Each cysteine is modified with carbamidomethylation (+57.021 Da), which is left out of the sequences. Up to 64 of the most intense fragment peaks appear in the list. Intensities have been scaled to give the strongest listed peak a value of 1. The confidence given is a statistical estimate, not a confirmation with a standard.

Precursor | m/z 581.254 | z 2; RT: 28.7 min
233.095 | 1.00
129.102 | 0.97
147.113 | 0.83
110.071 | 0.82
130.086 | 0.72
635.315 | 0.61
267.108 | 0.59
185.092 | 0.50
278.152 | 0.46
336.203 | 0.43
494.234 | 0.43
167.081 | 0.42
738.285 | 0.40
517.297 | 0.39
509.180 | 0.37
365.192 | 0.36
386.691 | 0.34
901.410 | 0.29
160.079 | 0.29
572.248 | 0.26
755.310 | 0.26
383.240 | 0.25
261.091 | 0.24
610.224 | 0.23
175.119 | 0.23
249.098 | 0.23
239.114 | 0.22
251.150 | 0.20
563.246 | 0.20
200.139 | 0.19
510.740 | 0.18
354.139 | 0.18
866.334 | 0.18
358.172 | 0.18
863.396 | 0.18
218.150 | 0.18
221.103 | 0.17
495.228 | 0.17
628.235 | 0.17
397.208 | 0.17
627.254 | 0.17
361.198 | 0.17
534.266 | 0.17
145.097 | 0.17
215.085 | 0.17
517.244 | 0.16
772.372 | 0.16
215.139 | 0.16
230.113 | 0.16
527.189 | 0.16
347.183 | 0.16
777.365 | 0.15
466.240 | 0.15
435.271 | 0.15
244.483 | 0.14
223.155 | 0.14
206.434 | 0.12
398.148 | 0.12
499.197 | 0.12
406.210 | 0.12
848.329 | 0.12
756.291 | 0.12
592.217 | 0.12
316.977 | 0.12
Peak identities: 147.113 is y1, 278.152 is y2, 406.210 is y3, 534.266 is y4, 635.315 is y5, 772.372 is y6, 386.691 is y6 2+, 901.410 is y7, 261.091 is b2, 527.189 is b4, 628.235 is b5, 756.291 is b6, 129.102 is y1-H2O, 130.086 is y1-NH3, 517.244 is y4-NH3, 509.180 is b4-H2O, 610.224 is b5-H2O, 738.285 is b6-H2O, 866.334 is b7-H2O, 499.197 is b8-H2O 2+, 233.095 is a2, 572.248 is parent-H2O 2+, 221.103 is internal HT-H2O, 230.113 is internal TQ, 239.114 is internal HT, 249.098 is internal EH-H2O, 267.108 is internal EH, 358.172 is internal TQQ, 398.148 is internal MEH, 495.228 is internal HTQQ, 110.071 is Imm-H
Proposed peptide: EMEHTQQMK
Reliability: 99%
Other contenders: none
Share of listed intensity explained: 60% | Bond coverage: 7 of 8 | Source protein: Dysbindin (DTNBP1, Q96EV8) | Order not fixed by the main ion series: E1-M2

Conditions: organism=Homo sapiens. The sample: clinical group: histologically normal; time: adult; material: B cells; extract: basic reversed-phase peptide fractionation; method: basic reversed-phase fractionation, LTQ Orbitrap Elite; fraction: 04. MS/MS fragmentation: HCD.